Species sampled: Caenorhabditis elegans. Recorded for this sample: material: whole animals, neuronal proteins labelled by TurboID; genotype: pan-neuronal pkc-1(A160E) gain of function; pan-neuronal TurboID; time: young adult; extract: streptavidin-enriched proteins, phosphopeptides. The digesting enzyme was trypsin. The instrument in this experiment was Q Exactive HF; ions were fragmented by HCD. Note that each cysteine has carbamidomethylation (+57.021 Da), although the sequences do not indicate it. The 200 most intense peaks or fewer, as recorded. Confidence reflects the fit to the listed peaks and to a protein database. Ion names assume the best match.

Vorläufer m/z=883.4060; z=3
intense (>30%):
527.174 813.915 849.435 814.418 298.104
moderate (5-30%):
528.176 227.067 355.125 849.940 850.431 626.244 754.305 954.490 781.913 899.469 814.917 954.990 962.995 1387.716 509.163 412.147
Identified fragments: b2-H3PO4 at 227.067 | b3-H3PO4 at 298.104 | b4-H3PO4 at 355.125 | b5-H3PO4 at 412.147 | b6-H3PO4 at 527.174 | b6-H3PO4 13C at 528.176 | b7-H3PO4 at 626.244 | b8-H3PO4 at 754.305 | y16-CH4SO 2+ at 781.913 | y16 2+ at 813.915 | y16 2+ 13C at 814.418 | y16 2+ 13C2 at 814.917 | y17 2+ at 849.435 | y17 2+ 13C at 849.940 | y19-NH3 2+ at 954.490 | y19-NH3 2+ 13C at 954.990 | y19 2+ at 962.995 | y13 at 1387.716
Potential peptides:
- (+42.01)-S(+79.97)DAGGDVQVAPAAVAQGPM(+15.99)DKEGALR	90%
Precursor error: +0.5 ppm | Share of listed intensity explained: 94% | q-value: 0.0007 | Species: Caenorhabditis elegans | Observed mass: 2647.196 Da | Stretches of unproven order: S1-V7, Q8-V9, P11-A13, V14-R26